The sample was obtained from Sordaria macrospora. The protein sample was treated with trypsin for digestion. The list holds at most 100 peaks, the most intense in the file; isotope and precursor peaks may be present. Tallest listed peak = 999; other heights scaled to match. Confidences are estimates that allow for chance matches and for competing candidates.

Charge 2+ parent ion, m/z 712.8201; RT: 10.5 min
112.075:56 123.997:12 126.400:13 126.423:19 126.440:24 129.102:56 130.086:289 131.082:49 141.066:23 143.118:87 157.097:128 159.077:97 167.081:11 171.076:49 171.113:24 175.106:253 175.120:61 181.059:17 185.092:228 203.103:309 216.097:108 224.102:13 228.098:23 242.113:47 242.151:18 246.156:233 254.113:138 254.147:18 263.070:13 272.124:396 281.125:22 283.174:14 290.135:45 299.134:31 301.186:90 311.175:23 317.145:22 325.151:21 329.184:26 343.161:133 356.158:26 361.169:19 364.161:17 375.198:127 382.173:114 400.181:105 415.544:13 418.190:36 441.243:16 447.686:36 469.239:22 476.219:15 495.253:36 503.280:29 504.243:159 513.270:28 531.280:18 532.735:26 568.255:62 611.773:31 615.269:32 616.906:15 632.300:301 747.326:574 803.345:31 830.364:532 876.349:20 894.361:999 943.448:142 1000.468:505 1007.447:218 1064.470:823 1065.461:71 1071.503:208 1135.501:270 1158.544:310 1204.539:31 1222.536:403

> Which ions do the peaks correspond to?
internal SA-CO = 131.082, internal SA-H2O = 141.066, internal GI-CO = 143.118, internal SA = 159.077, internal GI = 171.113, a2 = 175.106, y1 = 175.120, b2-H2O = 185.092, b2 = 203.103, internal SAG = 216.097, internal AGI = 242.151, y2 = 246.156, internal M(+15.99)D = 263.070, b3-H2O = 272.124, b3 = 290.135, internal TSAG = 317.145, internal SAGI = 329.184, b4-H2O = 343.161, b4 = 361.169, y3 = 375.198, b5-H2O = 400.181, b5 = 418.190, y7 2+ = 447.686, a6 = 503.280, y4 = 504.243, b6-H2O = 513.270, b6 = 531.280, y9 2+ = 532.735, y10 2+ = 568.255, y11 2+ = 611.773, y5-NH3 = 615.269, y5 = 632.300, y6 = 747.326, y7-CH4SO = 830.364, y7-H2O = 876.349, y7 = 894.361, y8-CH4SO = 943.448, y9-CH4SO = 1000.468, y8 = 1007.447, y9 = 1064.470, y10-CH4SO = 1071.503, y10 = 1135.501, y11-CH4SO = 1158.544, y11-H2O = 1204.539, y11 = 1222.536

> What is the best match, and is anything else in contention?
TTSAGIM(+15.99)DQEEAR
How sure: very high, 99%

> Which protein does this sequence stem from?
40S ribosomal protein S22 (SMACR_02193, A0A8S8ZTY7), residues 105 to 117.

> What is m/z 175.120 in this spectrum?
Ion y1 is the peak at m/z 175.120: the last residue (R), charge 1+.